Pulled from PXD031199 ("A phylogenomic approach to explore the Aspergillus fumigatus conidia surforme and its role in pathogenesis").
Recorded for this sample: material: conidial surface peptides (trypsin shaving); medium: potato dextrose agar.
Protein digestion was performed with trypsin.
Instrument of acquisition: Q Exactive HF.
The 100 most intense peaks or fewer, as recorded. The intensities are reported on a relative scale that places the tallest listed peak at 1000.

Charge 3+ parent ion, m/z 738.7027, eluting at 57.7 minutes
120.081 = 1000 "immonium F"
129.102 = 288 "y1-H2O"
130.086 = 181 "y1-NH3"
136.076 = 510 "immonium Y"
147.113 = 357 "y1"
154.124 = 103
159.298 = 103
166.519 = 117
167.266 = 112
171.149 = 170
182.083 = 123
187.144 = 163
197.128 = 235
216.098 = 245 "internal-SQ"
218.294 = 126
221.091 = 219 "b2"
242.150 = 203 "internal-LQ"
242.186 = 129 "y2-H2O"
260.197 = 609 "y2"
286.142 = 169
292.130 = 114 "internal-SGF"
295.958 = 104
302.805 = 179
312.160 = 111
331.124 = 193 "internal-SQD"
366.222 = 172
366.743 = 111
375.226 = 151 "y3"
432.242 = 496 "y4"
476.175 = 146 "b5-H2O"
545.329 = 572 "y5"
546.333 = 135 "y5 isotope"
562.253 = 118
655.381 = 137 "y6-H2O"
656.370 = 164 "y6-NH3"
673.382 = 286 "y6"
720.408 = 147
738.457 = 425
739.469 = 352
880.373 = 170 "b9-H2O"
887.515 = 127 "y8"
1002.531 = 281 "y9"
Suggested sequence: YGSGELSGFVSQDTLQIGDLK
Estimated probability: 90%
Modifications: none
Elemental formula: C97H152N24O35
Precursor mass error: +0.5 ppm
Explained intensity: 68%
Bonds covered: 9 of 20
Neutral mass: 2213.086 Da